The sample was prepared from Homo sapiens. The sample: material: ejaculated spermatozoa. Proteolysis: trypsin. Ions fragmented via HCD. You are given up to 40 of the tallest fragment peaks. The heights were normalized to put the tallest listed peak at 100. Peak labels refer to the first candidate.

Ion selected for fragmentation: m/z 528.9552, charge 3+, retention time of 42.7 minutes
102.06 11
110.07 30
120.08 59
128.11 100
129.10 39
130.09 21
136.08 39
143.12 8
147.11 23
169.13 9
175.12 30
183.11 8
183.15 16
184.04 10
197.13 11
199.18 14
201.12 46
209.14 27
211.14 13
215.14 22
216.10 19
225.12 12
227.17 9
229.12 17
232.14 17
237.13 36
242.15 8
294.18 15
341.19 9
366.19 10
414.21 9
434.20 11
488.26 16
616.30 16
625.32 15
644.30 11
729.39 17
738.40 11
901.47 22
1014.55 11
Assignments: 147.11 is y(1) | 341.19 is y(3) | 488.26 is y(4) | 625.32 is y(5) | 738.40 is y(6) | 901.47 is y(7) | 1014.55 is y(8) | 129.10 is y(1)-H2O | 130.09 is y(1)-NH3 | 225.12 is b(2)-H2O | 128.11 is a(1) | 215.14 is a(2) | 199.18 is internal-LI-CO | 216.10 is internal-SAG | 227.17 is internal-LI | 242.15 is internal-AGL | 414.21 is internal-YLH | 110.07 is H immonium | 120.08 is F immonium | 136.08 is Y immonium
Candidate sequences:
1. [+42.0106]-LSSAGLIYLHFGHK [high, 99%]
Modified residues: acetylation on the N-terminus
Chemical formula: C75H113N19O19
Theoretical neutral mass: 1583.8460 Da
Precursor mass error: -1.4 ppm
Cleavages seen: 7 of 13
Species: Homo sapiens
Observed mass: 1583.844 Da